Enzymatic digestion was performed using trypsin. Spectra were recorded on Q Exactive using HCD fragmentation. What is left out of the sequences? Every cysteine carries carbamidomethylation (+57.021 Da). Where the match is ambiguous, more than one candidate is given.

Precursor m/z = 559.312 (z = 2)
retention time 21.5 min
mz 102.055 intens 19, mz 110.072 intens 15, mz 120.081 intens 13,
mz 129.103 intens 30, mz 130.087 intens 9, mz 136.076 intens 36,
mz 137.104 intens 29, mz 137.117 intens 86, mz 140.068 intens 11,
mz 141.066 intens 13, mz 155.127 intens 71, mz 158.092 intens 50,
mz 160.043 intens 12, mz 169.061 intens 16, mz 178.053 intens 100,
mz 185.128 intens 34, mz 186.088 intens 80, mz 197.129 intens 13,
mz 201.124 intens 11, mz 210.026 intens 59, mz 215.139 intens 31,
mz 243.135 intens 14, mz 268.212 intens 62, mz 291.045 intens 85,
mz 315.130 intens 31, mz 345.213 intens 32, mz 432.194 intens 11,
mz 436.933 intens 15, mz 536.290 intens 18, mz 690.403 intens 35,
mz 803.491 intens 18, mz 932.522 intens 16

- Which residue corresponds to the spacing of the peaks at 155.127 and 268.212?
  Taking the difference yields 113.085, in agreement with leucine or isoleucine (L/I), residue mass 113.084.

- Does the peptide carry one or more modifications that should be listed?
  Yes. On the peptide: a heavy SILAC label on K7 and a heavy SILAC label on K10.

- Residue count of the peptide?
  10 amino acid residues.

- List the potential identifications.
  1. NAEIGNK[+8.0142]DIK[+8.0142], 99%

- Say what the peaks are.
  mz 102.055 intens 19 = imm(E), mz 110.072 intens 15 = unassigned, mz 120.081 intens 13 = unassigned,
mz 129.103 intens 30 = unassigned, mz 130.087 intens 9 = unassigned, mz 136.076 intens 36 = unassigned,
mz 137.104 intens 29 = unassigned, mz 137.117 intens 86 = y1-H2O, mz 140.068 intens 11 = unassigned,
mz 141.066 intens 13 = unassigned, mz 155.127 intens 71 = y1, mz 158.092 intens 50 = a2,
mz 160.043 intens 12 = unassigned, mz 169.061 intens 16 = b2-NH3, mz 178.053 intens 100 = unassigned,
mz 185.128 intens 34 = unassigned, mz 186.088 intens 80 = b2, mz 197.129 intens 13 = unassigned,
mz 201.124 intens 11 = unassigned, mz 210.026 intens 59 = unassigned, mz 215.139 intens 31 = unassigned,
mz 243.135 intens 14 = unassigned, mz 268.212 intens 62 = y2, mz 291.045 intens 85 = unassigned,
mz 315.130 intens 31 = b3, mz 345.213 intens 32 = unassigned, mz 432.194 intens 11 = unassigned,
mz 436.933 intens 15 = unassigned, mz 536.290 intens 18 = unassigned, mz 690.403 intens 35 = unassigned,
mz 803.491 intens 18 = y7, mz 932.522 intens 16 = unassigned

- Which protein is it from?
  Dolichyl-diphosphooligosaccharide--protein glycosyltransferase subunit STT3B (STT3B, Q8TCJ2, Homo sapiens), residues 743 to 752.

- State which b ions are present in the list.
  b2 and b3.